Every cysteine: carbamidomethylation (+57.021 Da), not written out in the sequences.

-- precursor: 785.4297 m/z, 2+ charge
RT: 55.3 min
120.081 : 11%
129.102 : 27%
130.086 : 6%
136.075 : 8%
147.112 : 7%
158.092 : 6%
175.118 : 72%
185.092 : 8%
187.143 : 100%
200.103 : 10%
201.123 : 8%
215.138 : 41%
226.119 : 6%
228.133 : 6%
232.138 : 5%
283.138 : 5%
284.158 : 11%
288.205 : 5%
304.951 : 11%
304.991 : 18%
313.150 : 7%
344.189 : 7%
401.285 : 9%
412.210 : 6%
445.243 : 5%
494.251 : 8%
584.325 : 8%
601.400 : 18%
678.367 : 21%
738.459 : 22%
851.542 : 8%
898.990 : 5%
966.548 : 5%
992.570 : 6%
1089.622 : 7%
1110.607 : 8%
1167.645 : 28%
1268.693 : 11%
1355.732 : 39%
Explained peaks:
mz,ion
187.143,a(2)
175.118,y(1)
215.138,b(2)
1355.732,y(13)
1167.645,y(11)
738.459,y(6)
678.367,y(13)++
601.400,y(5)
1268.693,y(12)
284.158,b(3)-H2O
401.285,y(3)
851.542,y(7)
201.123,int(LS)
584.325,y(11)++
158.092,y(1)-NH3
288.205,y(2)
Best match: TLSTGGSDLHSILIR
Confidence: 99%
Modifications: none
Chemical formula: C67H116N20O23
Calculated mass: 1568.8522 Da
Precursor error: -4.7 ppm
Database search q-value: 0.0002
Protein: WD repeat- and FYVE domain-containing protein 4 (Wdfy4, E9Q2M9)
Taxon: Mus musculus
Neutral mass: 1568.845 Da
Order not fixed by the main ion series: T1-L2, G5-D8, S11-I12

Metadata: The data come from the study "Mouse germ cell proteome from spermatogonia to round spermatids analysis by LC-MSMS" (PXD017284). Species of origin: Mus musculus. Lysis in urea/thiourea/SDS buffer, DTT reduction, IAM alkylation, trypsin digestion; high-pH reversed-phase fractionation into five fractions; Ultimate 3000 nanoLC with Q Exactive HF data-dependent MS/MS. Sample details: material: male germ cells; fraction: fraction 4. Proteolysis was carried out with trypsin. Instrument = Q Exactive HF; fragmentation = HCD.